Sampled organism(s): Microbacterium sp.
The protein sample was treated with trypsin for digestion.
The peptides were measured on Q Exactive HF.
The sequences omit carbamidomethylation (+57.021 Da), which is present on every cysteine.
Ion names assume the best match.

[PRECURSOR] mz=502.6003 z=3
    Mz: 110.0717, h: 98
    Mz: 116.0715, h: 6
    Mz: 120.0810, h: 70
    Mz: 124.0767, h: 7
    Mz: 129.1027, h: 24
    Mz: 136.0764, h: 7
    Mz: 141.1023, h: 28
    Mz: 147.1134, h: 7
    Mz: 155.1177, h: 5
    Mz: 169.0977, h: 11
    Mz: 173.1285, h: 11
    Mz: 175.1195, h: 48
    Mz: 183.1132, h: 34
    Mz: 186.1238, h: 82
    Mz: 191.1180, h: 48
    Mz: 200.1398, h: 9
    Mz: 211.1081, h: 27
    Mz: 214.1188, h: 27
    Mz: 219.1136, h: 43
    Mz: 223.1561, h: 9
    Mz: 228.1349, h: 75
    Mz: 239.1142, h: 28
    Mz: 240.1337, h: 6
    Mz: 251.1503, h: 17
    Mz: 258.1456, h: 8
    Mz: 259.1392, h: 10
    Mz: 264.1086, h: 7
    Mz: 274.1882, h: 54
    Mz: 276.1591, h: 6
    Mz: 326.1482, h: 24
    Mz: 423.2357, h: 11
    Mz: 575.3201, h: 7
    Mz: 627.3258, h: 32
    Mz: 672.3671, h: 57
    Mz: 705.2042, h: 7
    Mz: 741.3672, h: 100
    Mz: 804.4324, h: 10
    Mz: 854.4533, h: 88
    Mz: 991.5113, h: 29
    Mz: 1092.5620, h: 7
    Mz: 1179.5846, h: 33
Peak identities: 175.12 -> y1; 423.24 -> y3; 627.33 -> y5; 741.37 -> y6; 854.45 -> y7; 991.51 -> y8; 1092.56 -> y9; 1179.58 -> y10; 228.13 -> b2; 259.14 -> y2-NH3; 211.11 -> b2-NH3; 200.14 -> a2; 186.12 -> internal NV-CO; 214.12 -> internal NV; 223.16 -> internal HL-CO; 239.11 -> internal TH; 251.15 -> internal HL; 326.15 -> internal STH; 110.07 -> immonium H; 120.08 -> immonium F
Candidate: INVSTHLNGFFTR
Assignment confidence: 99%
Modified residues: none
Precursor mass error: +0.3 ppm
Share of listed intensity explained: 68%
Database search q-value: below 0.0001